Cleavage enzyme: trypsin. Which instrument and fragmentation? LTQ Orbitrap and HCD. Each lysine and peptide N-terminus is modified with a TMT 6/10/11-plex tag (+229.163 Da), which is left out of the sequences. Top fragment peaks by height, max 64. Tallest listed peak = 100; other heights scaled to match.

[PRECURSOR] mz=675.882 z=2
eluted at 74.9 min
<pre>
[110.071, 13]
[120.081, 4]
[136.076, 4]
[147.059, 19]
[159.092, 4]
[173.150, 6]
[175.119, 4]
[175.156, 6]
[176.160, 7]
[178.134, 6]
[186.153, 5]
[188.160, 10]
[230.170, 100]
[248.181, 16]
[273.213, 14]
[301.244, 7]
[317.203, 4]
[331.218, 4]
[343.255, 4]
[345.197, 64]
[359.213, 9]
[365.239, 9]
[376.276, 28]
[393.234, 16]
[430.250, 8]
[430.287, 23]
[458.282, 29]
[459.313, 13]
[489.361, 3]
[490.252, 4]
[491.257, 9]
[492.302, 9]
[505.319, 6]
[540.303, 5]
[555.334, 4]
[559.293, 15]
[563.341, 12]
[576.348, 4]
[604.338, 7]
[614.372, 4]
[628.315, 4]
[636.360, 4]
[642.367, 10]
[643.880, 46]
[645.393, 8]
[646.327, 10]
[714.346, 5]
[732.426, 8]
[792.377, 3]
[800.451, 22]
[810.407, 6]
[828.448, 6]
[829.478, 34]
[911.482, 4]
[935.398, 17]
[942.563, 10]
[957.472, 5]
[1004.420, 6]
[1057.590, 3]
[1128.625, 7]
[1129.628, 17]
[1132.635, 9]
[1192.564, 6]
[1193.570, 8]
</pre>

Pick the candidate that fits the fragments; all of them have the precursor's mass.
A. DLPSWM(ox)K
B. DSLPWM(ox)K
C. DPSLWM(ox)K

A, i.e. DLPSWM(ox)K. Count the b and y ions that match: 6 for A, 4 for B and 4 for C.

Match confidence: 0.99
Fragment assignments: 230.170 -> whole tag, 345.197 -> b1, 643.880 -> p-CH4SO++, 829.478 -> y5-CH4SO, 458.282 -> b2, 376.276 -> y1, 430.287 -> a2, 800.451 -> a5, 459.313 -> y2-CH4SO, 642.367 -> b4, 942.563 -> y6-CH4SO, 645.393 -> y3-CH4SO, 732.426 -> y4-CH4SO, 828.448 -> b5, 957.472 -> b6-H2O, 159.092 -> imm W, 555.334 -> b3, 317.203 -> a1, 614.372 -> a4, 911.482 -> b6-CH4SO